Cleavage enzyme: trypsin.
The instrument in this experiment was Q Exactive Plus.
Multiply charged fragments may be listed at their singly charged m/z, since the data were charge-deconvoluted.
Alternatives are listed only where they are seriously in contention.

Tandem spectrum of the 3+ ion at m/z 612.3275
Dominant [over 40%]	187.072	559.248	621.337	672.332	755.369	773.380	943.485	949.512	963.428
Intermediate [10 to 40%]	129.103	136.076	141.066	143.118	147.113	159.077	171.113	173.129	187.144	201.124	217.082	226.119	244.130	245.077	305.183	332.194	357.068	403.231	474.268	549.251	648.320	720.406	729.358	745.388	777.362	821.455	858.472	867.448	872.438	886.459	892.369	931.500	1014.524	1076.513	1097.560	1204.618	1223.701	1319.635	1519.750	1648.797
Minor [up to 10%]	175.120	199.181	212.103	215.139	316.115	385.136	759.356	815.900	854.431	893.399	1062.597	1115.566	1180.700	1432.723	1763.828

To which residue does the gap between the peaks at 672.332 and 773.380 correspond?
Difference 101.048, in line with threonine (T) (residue mass 101.048).

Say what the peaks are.
y1-H2O = 129.103, int TG-H2O = 141.066, int LG-CO = 143.118, y1 = 147.113, int TG = 159.077, int LG = 171.113, int TV-CO = 173.129, int GE = 187.072, int IT-CO = 187.144, int TV = 201.124, int IT = 215.139, int ED-CO = 217.082, int ED = 245.077, y3 = 332.194, y4 = 403.231, y5 = 474.268, b5 = 559.248, y6 = 621.337, b6 = 672.332, y7 = 720.406, a7 = 745.388, b7-H2O = 755.369, b7 = 773.380, y8 = 821.455, a8 = 858.472, b8 = 886.459, y10-H2O = 931.500, b9 = 943.485, y10 = 949.512, b10 = 1014.524, y11 = 1062.597, b11-H2O = 1097.560, b11 = 1115.566

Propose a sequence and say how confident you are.
RTGEDITLGATVFAAGQK (confident)

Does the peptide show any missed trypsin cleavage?
Total missed: 1 (after R1).

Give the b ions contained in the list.
b5, b6, b7, b8, b9, b10 and b11.

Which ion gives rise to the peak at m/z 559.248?
The peak at m/z 559.248 is assigned to b5, which represents the first 5 residues (RTGED), charge 1+.